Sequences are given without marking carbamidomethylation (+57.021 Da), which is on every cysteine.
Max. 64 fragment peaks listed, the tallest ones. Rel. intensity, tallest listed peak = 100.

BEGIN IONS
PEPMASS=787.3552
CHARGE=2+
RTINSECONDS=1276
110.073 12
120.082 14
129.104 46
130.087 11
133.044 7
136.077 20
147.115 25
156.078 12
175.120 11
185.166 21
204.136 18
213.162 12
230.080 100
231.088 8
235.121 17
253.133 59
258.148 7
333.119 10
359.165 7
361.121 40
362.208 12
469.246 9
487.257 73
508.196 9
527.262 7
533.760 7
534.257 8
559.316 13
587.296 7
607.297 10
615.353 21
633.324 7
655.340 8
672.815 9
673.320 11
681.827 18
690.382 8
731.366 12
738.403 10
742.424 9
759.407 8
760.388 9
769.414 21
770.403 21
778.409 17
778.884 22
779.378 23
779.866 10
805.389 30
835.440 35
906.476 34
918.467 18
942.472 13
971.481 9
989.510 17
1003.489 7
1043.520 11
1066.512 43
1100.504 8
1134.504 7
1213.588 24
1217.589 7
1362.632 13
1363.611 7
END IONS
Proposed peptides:
1. DNMFCAGYKPGEGK 99%
Elemental formula: C67H100N18O22S2 | Protein's organism: Bos taurus | Order taken from the database: D1-N2, P10-E12
Identified fragments: 120.082 is imm. F; 129.104 is y1-H2O; 130.087 is y1-NH3; 133.044 is imm. C(cam); 136.077 is imm. Y; 147.115 is y1; 204.136 is y2; 230.080 is b2; 361.121 is b3; 469.246 is y5-H2O; 487.257 is y5; 508.196 is b4; 533.760 is y10^2; 534.257 is y10^2 iso1; 607.297 is y11^2; 615.353 is y6; 672.815 is y12^2; 673.320 is y12^2 iso1; 778.409 is y7; 835.440 is y8; 906.476 is y9; 1066.512 is y10; 1213.588 is y11

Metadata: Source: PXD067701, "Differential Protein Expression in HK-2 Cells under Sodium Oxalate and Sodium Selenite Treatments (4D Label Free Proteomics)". The sample comes from Homo sapiens. Experimental condition: strain: HK-2; material: cells. The protein sample was treated with trypsin for digestion. Precursors were fragmented using HCD; instrument: Q Exactive.